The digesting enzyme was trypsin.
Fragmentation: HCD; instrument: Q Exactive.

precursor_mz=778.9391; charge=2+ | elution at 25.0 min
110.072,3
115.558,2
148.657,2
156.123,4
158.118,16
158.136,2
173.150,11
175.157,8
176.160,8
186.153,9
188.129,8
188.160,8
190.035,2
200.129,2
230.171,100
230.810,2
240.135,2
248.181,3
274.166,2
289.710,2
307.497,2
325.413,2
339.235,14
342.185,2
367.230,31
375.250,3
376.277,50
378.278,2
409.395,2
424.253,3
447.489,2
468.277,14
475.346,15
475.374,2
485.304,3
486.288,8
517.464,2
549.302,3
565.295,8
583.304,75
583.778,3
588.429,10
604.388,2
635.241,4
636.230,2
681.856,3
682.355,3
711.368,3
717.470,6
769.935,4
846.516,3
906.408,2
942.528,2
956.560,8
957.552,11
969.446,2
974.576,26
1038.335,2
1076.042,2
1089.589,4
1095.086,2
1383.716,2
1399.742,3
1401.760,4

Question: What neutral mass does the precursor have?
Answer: Result 1555.864 Da; calc: (m/z − 1.00728) × 2.

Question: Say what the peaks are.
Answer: 376.277 y1 +K(tmt) | 475.346 y2 +V | 588.429 y3 +L | 717.470 y4 +E | 846.516 y5 +E | 974.576 y6 +Q | 1089.589 y7 +D | 367.230 b1 +(tmt)-H | 468.277 b2 +T | 583.304 b3 +D | 711.368 b4 +Q | 969.446 b6 +EE | 956.560 y6-18 | 957.552 y6-17 | 565.295 b3-18 | 339.235 a1 | 769.935 prec-18(2+) | 110.072 imm. H | 230.171 whole tag

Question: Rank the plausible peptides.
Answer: (tmt)-HTDQEELVK(tmt) (firm)